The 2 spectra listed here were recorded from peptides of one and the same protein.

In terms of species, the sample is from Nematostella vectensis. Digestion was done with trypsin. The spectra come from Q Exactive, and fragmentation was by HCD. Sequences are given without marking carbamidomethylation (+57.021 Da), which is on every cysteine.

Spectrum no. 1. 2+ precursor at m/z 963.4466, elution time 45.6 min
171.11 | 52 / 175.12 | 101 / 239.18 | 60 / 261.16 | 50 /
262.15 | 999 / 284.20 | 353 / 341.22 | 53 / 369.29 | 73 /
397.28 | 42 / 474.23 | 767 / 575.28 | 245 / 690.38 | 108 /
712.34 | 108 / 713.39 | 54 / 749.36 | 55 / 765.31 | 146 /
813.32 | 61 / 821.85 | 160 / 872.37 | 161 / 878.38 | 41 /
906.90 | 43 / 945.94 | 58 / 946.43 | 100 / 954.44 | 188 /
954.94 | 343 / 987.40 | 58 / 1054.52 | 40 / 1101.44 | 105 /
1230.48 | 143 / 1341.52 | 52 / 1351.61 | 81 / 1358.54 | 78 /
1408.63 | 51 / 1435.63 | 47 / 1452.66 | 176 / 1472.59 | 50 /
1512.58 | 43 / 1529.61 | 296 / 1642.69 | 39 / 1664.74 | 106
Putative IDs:
  IGIIGNQENDCHTPDSR (confident, 99%)
What each peak is: b2 at 171.11, y1 at 175.12, y2 at 262.15, b3 at 284.20, int GIIG at 341.22, a4 at 369.29, b4 at 397.28, y4 at 474.23, y5 at 575.28, y6 at 712.34, y13 2+ at 765.31, y14 2+ at 821.85, y7 at 872.37, y15 2+ at 878.38, y16 2+ at 906.90, parent-H2O 2+ at 954.44, parent-NH3 2+ at 954.94, y8 at 987.40, b10 at 1054.52, y9 at 1101.44, y10 at 1230.48, y11-NH3 at 1341.52, b12 at 1351.61, y11 at 1358.54, b13-NH3 at 1435.63, b13 at 1452.66, y12 at 1472.59, y13-NH3 at 1512.58, y13 at 1529.61, y14 at 1642.69, b15 at 1664.74

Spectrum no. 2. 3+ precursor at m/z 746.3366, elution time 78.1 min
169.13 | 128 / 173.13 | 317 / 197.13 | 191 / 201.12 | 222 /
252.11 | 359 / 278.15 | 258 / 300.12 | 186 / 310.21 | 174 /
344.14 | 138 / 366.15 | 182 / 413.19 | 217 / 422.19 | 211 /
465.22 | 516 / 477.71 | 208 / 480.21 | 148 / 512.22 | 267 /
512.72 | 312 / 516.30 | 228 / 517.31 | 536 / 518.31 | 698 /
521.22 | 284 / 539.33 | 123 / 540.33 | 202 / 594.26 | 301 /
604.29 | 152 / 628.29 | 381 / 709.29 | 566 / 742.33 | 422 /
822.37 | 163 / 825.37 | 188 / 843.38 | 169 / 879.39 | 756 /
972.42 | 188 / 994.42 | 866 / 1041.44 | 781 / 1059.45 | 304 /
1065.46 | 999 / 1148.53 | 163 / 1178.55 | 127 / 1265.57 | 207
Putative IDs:
  NHNVYNTESIADGLDNSDMK (confident, 99%)
What each peak is: int SI-CO at 173.13, int SI at 201.12, b2 at 252.11, y2 at 278.15, b3 at 366.15, b7-H2O 2+ at 413.19, b7 2+ at 422.19, b4 at 465.22, b8-H2O 2+ at 477.71, y4 at 480.21, b9-H2O 2+ at 521.22, y5 at 594.26, b5 at 628.29, y6 at 709.29, b6 at 742.33, y7 at 822.37, b7-H2O at 825.37, b7 at 843.38, y8 at 879.39, b8 at 972.42, y9 at 994.42, b9-H2O at 1041.44, b9 at 1059.45, y10 at 1065.46, y11 at 1178.55, y12 at 1265.57

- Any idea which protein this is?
  Fibrinogen C-terminal domain-containing protein (NEMVEDRAFT_v1g248548, A7T1U4).

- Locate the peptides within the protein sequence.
  IGIIGNQENDCHTPDSR (304-320), NHNVYNTESIADGLDNSDMK (442-461).

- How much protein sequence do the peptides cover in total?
  6% of the protein: 37 of 606 residues.